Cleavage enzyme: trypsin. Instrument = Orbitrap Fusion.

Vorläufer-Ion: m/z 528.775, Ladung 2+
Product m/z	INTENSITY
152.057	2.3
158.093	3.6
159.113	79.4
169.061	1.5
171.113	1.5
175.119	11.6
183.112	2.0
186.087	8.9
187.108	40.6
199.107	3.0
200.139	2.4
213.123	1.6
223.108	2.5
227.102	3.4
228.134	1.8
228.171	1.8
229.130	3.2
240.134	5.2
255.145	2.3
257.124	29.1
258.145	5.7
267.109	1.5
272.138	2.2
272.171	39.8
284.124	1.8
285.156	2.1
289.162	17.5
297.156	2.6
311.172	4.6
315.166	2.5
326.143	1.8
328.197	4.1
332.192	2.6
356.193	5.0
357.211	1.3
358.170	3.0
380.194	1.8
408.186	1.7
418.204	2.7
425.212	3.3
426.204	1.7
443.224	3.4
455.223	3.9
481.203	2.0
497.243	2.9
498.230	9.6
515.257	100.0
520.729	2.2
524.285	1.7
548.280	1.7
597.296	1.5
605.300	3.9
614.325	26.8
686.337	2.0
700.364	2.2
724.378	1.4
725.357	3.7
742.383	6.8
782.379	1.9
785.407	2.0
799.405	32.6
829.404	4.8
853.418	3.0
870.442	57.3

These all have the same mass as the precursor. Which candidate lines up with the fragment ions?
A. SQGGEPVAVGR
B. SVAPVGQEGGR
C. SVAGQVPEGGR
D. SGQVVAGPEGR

SVAGQVPEGGR, listed as C. Looking at matched b and y ions, we get 1 for A, 7 for B, 12 for C and 2 for D.

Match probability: 99%
Ions assigned:
- 175.119: y1 +R
- 289.162: y3 +GG
- 418.204: y4 +E
- 515.257: y5 +P
- 614.325: y6 +V
- 742.383: y7 +Q
- 799.405: y8 +G
- 870.442: y9 +A
- 187.108: b2 +SV
- 258.145: b3 +A
- 315.166: b4 +G
- 443.224: b5 +Q
- 158.093: y1-NH3
- 272.138: y3-NH3
- 497.243: y5-H2O
- 498.230: y5-NH3
- 597.296: y6-NH3
- 724.378: y7-H2O
- 725.357: y7-NH3
- 782.379: y8-NH3
- 853.418: y9-NH3
- 240.134: b3-H2O
- 297.156: b4-H2O
- 425.212: b5-H2O
- 524.285: b6-H2O
- 159.113: a2
- 171.113: internal VA
- 186.087: internal GQ
- 199.107: internal PE-CO
- 200.139: internal QV-CO
- 227.102: internal PE
- 228.134: internal QV
- 257.124: internal AGQ
- 284.124: internal PEG
- 285.156: internal GQV
- 356.193: internal VAGQ